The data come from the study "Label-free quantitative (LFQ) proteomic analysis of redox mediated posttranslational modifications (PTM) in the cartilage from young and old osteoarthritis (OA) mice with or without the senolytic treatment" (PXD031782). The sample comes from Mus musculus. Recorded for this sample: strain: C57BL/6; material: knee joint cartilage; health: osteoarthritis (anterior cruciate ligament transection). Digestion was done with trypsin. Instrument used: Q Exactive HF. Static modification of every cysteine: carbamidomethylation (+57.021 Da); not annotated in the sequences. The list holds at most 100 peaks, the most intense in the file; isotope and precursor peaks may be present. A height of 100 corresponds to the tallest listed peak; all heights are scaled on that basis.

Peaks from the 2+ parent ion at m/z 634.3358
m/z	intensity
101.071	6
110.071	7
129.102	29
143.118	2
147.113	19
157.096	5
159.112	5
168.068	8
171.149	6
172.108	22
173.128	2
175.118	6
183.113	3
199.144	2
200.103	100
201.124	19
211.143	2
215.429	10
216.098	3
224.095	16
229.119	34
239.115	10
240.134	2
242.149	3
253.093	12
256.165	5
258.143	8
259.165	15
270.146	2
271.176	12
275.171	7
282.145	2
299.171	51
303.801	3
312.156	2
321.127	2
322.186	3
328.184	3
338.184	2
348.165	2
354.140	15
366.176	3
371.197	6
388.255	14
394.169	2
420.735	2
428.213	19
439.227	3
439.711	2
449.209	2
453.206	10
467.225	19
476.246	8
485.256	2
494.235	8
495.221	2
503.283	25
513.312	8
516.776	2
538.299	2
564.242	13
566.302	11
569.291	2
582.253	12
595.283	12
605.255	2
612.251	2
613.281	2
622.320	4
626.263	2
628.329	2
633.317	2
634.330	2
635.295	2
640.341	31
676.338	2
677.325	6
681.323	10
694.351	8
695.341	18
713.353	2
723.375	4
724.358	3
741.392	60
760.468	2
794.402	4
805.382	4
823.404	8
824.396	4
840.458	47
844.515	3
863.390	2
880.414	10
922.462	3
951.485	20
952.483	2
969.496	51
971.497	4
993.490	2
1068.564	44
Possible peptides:
* [Carbamyl]-GVVEVTHDLQK	fairly confident, 85%
* other	doubtful, 15%
Molecular formula: C54H90N16O19
Bond coverage: 9 of 10
Species: Mus musculus
Observed mass: 1266.657 Da
Stretches of unproven order: G1-V2
Assignments: immonium Q 101.071; immonium H 110.071; y1-H2O 129.102; y1 147.113; VV-CO internal 171.149; a2 172.108; VT-CO internal 173.128; VT-H2O internal 183.113; VV internal 199.144; b2 200.103; VT internal 201.124; VE internal 229.119; TH internal 239.115; LQ internal 242.149; HD internal 253.093; y2-NH3 258.143; a3 271.176; y2 275.171; b3 299.171; VVE internal 328.184; VTH internal 338.184; THD internal 354.140; HDL internal 366.176; y6(2+) 371.197; y3 388.255; y7(2+) 420.735; b4 428.213; VTHD internal 453.206; EVTH internal 467.225; y8-H2O(2+) 476.246; y8(2+) 485.256; HDLQ internal 494.235; y4 503.283; b6 628.329; y5 640.341; y6-H2O 723.375; y6-NH3 724.358; y6 741.392; y7 840.458; b8 880.414; y8-H2O 951.485; y8-H2O+i 952.483; y8 969.496; b9 993.490; y9 1068.564